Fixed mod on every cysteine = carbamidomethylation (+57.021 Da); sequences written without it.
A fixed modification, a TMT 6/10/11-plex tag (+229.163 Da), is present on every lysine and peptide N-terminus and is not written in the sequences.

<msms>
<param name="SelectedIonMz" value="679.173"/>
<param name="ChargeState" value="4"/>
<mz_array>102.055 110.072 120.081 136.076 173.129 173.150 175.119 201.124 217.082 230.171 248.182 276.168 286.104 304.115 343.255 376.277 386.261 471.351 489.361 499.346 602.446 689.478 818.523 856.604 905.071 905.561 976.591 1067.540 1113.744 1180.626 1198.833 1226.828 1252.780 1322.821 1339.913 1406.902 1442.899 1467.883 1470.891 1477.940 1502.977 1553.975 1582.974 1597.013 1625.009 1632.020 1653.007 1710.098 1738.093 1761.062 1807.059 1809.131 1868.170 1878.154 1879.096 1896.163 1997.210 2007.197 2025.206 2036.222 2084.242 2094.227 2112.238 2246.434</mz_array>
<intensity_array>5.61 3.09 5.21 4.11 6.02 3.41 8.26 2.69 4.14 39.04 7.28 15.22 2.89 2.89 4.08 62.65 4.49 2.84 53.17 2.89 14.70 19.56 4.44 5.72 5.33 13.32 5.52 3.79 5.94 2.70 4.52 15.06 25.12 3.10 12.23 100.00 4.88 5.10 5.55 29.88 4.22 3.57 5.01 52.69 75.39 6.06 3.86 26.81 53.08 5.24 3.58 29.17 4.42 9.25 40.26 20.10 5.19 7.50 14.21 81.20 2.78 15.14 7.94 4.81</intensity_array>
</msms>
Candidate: LAKKYDAFLASESLIK (0.99)
Formula: C116[13C]16H217N23[15N]4O32
Monoisotopic mass: 2712.6601 Da
Source protein: Large ribosomal subunit protein uL1 (RPL10A, P62906)
Location: 103-118
Protein's organism: Homo sapiens
Ion assignments: 102.055 [imm(E)] | 120.081 [imm(F)] | 136.076 [imm(Y)] | 173.129 [int. SL-CO] | 201.124 [int. SL] | 217.082 [int. SE] | 230.171 [whole tag] | 286.104 [int. SES-H2O] | 304.115 [int. SES] | 343.255 [b1] | 376.277 [y1] | 471.351 [y2-H2O] | 489.361 [y2] | 602.446 [y3] | 689.478 [y4] | 818.523 [y5] | 905.071 [b10++] | 905.561 [y6] | 976.591 [y7] | 1406.902 [b6] | 1477.940 [b7] | 1597.013 [a8] | 1625.009 [b8] | 1710.098 [a9] | 1738.093 [b9] | 1809.131 [b10] | 1868.170 [a11] | 1878.154 [b11-H2O] | 1896.163 [b11] | 1997.210 [a12] | 2007.197 [b12-H2O] | 2025.206 [b12] | 2084.242 [a13] | 2094.227 [b13-H2O] | 2112.238 [b13]

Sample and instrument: Taxonomy: Homo sapiens. Recorded for this sample: strain: iPSC line with NKX2-1 GFP and SFTPC tdTomato reporters; material: iPSC-derived alveolar epithelial type 2 cells; genotype: doxycycline-inducible KRAS G12D in AAVS1; extract: whole proteome; tmt mix: doxycycline vs vehicle. Peptides were produced with trypsin as the protease. Instrument: Q Exactive HF-X. Fragments with a clear isotope pattern were recalculated as singly charged ions.